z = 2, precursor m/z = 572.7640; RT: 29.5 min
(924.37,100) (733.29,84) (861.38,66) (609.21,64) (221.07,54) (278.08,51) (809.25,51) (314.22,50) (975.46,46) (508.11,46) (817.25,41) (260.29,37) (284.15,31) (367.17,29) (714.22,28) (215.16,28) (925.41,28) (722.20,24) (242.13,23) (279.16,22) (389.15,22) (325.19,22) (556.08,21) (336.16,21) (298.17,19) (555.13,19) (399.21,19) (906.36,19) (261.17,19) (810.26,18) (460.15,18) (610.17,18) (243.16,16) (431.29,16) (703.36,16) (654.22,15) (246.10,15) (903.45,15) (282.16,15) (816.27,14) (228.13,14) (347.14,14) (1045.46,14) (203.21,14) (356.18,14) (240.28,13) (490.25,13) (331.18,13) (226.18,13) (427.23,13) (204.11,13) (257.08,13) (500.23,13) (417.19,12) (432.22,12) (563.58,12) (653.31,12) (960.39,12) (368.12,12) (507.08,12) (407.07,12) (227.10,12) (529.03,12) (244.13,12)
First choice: GYDSLTTEMK
Confidence: 0.99
Mods: none
Mass error: +1.4 ppm
Backbone bonds with an ion: 7 of 9
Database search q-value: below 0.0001
Protein's organism: Bacillus subtilis
Precursor neutral mass: 1143.513 Da
Stretches of unproven order: G1-Y2, M9-K10
Ions assigned: 221.07 = b2, 278.08 = y2, 336.16 = b3, 389.15 = y3-H2O, 407.07 = y3, 490.25 = y4-H2O, 508.11 = y4, 563.58 = precursor-H2O++, 609.21 = y5, 610.17 = y5 iso1, 722.20 = y6, 809.25 = y7, 810.26 = y7 iso1, 906.36 = y8-H2O, 924.37 = y8, 925.41 = y8 iso1

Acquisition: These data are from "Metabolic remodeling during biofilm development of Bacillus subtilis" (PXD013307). The biological material was derived from Bacillus subtilis subsp. subtilis NCIB 3610 = ATCC 6051 = DSM 10. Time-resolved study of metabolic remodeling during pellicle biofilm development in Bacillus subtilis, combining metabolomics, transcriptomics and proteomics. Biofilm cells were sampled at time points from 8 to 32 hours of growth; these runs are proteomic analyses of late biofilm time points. Sample details: strain: NCIB 3610; material: pellicle biofilm cells; time: 28 h. The digestion used trypsin. Precursors were fragmented using HCD. Fragment masses are of low resolution, good to about 0.5 m/z.